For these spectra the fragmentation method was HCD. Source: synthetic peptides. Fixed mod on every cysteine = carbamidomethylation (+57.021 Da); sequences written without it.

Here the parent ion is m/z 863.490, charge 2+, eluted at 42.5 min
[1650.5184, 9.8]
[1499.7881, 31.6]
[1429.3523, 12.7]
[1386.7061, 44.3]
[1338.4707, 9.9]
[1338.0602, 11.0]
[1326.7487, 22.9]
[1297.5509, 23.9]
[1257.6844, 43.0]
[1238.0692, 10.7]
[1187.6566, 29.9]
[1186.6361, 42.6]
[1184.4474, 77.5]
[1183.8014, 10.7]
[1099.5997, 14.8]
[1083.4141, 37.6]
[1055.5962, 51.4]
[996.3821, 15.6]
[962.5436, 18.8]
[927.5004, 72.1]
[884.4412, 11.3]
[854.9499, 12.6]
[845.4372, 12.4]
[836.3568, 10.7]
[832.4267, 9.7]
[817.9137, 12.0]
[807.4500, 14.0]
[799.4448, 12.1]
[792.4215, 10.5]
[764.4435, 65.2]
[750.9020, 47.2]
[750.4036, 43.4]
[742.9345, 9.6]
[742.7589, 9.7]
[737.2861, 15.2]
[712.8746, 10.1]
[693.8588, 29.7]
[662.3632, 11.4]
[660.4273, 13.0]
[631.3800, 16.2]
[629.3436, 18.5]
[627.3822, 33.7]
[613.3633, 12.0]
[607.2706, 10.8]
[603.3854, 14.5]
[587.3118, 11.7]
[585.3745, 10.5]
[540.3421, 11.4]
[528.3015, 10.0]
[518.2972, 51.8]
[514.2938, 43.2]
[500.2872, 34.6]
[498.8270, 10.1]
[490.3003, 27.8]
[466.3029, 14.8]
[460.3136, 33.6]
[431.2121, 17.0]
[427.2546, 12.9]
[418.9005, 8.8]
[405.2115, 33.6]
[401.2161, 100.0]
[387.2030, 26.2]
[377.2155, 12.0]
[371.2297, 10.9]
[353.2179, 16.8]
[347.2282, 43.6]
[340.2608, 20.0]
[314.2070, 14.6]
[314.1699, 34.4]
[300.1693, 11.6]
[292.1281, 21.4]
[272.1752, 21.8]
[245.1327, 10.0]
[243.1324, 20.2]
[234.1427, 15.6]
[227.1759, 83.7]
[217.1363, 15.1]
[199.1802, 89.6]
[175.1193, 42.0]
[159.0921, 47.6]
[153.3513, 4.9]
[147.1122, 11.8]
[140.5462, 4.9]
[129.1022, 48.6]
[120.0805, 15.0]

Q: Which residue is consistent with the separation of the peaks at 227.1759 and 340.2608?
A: The gap amounts to 113.0849; the matching residue is leucine or isoleucine (L/I) at residue mass 113.0841.

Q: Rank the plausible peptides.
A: {"LILEAMKYHLLPER": "99%"}

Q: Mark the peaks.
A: y1 175.1193; a2 199.1802; b2 227.1759; internal LE 243.1324; internal LEA 314.1699; b3 340.2608; y3 401.2161; internal ILEA 427.2546; y4 514.2938; y8++ 528.3015; b5 540.3421; y5 627.3822; y10++ 629.3436; y11++ 693.8588; y12++ 750.4036; y12++ M+1 750.9020; y6 764.4435; y7 927.5004; b8 962.5436; y8 1055.5962; b9 1099.5997; y9 1186.6361; y10 1257.6844; y11 1386.7061; y12 1499.7881

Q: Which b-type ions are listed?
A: b2, b3, b5, b8 and b9.

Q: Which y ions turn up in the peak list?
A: y1, y3, y4, y5, y6, y7, y8, y9, y10, y11 and y12.

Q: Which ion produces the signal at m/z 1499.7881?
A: The identity of the m/z 1499.7881 peak is y12: the last 12 residues (LEAMKYHLLPER), charge 1+.